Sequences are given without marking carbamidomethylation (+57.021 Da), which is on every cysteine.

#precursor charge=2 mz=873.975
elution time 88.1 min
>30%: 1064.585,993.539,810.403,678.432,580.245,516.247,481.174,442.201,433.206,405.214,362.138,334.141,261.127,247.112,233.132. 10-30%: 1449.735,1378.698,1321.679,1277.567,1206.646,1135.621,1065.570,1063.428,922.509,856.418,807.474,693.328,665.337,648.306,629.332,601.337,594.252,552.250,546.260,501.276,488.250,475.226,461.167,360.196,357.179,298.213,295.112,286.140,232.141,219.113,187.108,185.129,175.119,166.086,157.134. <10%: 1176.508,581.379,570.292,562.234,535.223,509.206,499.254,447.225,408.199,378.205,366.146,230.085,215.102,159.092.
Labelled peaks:
157.13,a2
175.12,y1
185.13,b2
298.21,b3
357.18,internal LAGD
581.38,y5
678.43,y6
807.47,y7
922.51,y8
993.54,y9
1064.59,y10
1135.62,y11
1206.65,y12
1321.68,y13
1378.70,y14
1449.74,y15
Ranking:
1) ALLAGDAAAADEPPPLVR (confident)
Modified residues: none
Formula: C77H127N21O25
Theoretical neutral mass: 1745.9312 Da
Intensity explained: 26%
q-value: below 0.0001

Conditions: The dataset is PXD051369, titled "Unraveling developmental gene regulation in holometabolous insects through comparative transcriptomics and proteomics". The sample originates from Bombyx mori. Sample conditions: material: whole animal; time: pupa, day 3 post-pupation; stage: pupa. Enzyme: trypsin. Mass spectrometer Orbitrap Exploris 480, fragmentation HCD.